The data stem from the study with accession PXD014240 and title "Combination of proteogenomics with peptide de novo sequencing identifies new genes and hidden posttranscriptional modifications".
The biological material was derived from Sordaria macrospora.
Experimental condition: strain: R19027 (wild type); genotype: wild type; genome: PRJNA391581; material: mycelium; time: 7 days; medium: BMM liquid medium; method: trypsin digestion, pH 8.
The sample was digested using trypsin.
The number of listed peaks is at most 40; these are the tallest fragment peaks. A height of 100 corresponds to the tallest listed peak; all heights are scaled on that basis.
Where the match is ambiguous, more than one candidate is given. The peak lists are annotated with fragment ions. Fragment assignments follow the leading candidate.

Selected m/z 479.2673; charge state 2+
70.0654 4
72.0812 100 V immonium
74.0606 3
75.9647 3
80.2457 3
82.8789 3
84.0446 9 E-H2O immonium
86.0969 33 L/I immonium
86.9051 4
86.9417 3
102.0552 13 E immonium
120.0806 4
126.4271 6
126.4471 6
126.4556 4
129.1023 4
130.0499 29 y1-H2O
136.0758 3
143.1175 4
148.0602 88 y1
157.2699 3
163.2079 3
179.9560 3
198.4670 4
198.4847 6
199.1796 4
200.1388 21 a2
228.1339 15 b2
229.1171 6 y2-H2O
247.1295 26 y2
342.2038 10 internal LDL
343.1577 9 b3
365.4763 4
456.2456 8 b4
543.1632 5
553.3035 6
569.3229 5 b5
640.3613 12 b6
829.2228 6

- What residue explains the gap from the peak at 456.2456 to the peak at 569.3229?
  Peak-to-peak difference 113.0773; matches leucine or isoleucine (L/I), residue mass 113.0841.

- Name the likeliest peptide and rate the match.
  NLDLLAAVE [99%]

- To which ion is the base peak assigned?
  The m/z 72.0812 peak is V immonium, meaning the immonium ion of valine.

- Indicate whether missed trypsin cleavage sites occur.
  No site was missed.

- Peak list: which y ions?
  y1 and y2.